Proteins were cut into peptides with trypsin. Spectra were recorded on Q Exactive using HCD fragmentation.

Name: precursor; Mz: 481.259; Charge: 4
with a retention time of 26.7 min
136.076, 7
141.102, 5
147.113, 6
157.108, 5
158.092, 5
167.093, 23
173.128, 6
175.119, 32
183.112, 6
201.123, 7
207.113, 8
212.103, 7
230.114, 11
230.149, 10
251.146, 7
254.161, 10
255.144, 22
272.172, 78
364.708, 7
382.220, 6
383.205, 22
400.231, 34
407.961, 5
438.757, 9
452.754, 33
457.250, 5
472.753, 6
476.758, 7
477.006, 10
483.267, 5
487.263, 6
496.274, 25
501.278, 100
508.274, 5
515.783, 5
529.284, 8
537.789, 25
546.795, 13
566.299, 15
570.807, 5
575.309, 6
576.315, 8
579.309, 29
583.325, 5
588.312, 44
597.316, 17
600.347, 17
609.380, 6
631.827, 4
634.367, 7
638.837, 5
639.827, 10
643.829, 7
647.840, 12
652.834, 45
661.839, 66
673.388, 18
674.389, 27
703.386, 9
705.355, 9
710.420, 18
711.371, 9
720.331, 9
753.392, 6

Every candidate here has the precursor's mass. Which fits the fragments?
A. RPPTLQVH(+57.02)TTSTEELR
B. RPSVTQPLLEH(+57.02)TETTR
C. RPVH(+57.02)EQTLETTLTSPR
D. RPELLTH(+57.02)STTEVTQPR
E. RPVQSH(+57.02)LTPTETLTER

RPELLTH(+57.02)STTEVTQPR, option D.

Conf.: good, 90%
Matched peaks: 175.119: y1; 272.172: y2; 400.231: y3; 501.278: y4; 251.146: y4(2+); 600.347: y5; 254.161: b2; 383.205: b3; 710.420: b6; 452.754: b7(2+); 496.274: b8(2+); 546.795: b9(2+); 597.316: b10(2+); 661.839: b11(2+); 711.371: b12(2+); 157.108: y1-H2O; 158.092: y1-NH3; 255.144: y2-NH3; 382.220: y3-H2O; 483.267: y4-H2O; 583.325: y5-NH3; 705.355: y12-NH3(2+); 487.263: b8-H2O(2+); 537.789: b9-H2O(2+); 588.312: b10-H2O(2+); 652.834: b11-H2O(2+); 753.392: b13-NH3(2+); 476.758: parent-H2O(4+); 477.006: parent-NH3(4+); 173.128: internal VT-CO; 183.112: internal VT-H2O; 201.123: internal VT; 212.103: internal TQ-H2O; 230.114: internal TQ